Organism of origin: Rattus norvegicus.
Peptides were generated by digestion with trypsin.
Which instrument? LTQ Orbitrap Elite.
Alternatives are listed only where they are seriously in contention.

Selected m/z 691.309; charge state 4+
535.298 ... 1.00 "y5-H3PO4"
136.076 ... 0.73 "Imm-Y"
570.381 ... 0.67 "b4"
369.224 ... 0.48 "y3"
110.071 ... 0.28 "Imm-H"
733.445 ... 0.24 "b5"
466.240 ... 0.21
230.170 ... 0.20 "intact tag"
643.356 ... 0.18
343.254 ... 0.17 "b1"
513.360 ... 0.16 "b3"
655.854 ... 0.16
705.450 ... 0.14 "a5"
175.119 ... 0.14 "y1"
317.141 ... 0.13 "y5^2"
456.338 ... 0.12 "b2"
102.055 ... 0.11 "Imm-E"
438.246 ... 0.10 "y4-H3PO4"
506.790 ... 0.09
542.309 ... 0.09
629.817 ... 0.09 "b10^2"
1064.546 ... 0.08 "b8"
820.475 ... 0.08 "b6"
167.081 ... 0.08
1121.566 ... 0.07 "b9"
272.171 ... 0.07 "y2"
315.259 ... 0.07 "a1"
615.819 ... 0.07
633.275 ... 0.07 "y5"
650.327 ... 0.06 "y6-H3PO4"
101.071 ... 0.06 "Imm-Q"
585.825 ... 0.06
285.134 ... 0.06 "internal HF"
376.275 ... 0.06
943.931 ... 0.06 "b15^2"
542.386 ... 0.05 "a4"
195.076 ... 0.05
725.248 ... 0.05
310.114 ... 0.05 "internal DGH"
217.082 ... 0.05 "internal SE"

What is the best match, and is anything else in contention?
(+229.16)-LLGGYSEDGHFHNDDQDPS(+79.97)PPR
Chance of being right: 99%

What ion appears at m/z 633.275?
m/z 633.275 corresponds to y5, i.e. the last 5 residues (PSPPR), charge 1+.

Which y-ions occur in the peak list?
y1, y2, y3 and y5.

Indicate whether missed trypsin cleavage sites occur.
Missed cleavages: none.